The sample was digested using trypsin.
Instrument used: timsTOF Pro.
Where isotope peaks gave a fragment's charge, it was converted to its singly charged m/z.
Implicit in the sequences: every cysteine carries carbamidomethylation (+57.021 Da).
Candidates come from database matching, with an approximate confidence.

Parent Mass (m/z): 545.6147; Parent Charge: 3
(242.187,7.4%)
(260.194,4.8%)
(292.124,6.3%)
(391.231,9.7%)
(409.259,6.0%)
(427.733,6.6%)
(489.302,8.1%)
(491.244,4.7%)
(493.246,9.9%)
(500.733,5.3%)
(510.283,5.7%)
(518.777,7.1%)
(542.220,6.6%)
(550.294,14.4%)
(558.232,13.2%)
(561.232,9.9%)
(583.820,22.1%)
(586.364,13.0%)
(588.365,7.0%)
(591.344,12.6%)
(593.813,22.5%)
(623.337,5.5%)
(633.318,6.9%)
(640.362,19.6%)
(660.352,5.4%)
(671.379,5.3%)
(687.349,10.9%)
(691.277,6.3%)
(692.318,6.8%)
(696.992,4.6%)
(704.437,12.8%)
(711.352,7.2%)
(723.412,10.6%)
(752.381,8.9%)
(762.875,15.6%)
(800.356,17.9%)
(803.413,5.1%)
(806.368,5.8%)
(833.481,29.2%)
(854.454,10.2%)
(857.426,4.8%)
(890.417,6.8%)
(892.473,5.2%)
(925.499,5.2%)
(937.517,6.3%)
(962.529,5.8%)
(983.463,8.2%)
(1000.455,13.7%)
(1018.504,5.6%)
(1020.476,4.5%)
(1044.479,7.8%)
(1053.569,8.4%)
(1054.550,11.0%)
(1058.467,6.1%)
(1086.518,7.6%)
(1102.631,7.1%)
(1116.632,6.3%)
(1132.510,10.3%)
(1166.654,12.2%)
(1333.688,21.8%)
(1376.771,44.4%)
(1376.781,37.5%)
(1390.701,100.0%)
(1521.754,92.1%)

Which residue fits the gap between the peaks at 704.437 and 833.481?
The interval measures 129.044 and matches glutamate (E), residue mass 129.043.

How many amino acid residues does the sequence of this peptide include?
Number of residues: 14.

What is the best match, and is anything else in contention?
IMGFSHEEILSMLK 0.99

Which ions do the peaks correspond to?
[(1390.701, "y12"), (1521.754, "y13"), (833.481, "y7"), (593.813, "y10(2+)"), (1333.688, "y11"), (550.294, "y9(2+)"), (704.437, "y6"), (591.344, "y5"), (687.349, "y12-17(2+)"), (391.231, "y3"), (752.381, "y13-18(2+)"), (1044.479, "b9"), (242.187, "y2-18"), (962.529, "y8"), (260.194, "y2")]

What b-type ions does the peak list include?
b9.